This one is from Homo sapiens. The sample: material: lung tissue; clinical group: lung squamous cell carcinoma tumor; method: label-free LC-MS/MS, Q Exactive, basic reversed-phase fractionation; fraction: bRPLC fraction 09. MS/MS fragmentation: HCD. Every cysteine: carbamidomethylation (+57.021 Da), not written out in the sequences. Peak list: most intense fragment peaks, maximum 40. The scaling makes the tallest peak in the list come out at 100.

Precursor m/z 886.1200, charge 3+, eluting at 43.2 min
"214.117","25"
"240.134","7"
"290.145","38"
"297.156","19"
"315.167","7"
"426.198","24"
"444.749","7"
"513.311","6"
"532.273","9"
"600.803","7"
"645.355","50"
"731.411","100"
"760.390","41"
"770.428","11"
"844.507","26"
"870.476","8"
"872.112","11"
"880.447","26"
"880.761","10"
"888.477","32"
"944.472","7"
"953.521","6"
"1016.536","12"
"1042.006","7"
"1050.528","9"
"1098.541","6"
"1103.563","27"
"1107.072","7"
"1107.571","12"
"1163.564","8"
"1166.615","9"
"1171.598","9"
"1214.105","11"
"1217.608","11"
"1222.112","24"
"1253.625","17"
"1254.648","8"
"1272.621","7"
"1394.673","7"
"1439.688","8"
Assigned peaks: 214.117 b_2; 290.145 y_2; 297.156 b_3-18; 315.167 b_3; 426.198 b_4-18; 444.749 y_7(2+); 532.273 y_4; 600.803 y_10-17(2+); 645.355 y_5; 760.390 y_6; 770.428 b_7; 870.476 y_7-18; 880.447 precursor-17(3+); 888.477 y_7; 1016.536 y_8; 1042.006 y_18-17(2+); 1050.528 y_18(2+); 1098.541 y_19-17(2+); 1103.563 y_9; 1107.072 y_19(2+); 1107.571 y_19(2+) isotope; 1166.615 b_11; 1171.598 y_20(2+); 1217.608 y_10; 1222.112 y_21(2+); 1253.625 b_12
Best candidate: (carb)-AVTELGRPVAESWNSQKDILEDR - 99%
Mods: carbamylation on the N-terminus | Formula: C113H182N34O40 | Precursor mass error: +4.9 ppm | Share of listed intensity explained: 67% | Backbone bonds with an ion: 15 of 22 | Residues the ladder does not order: A1-V2, G6-R7, P8-E11, L20-E21, D22-R23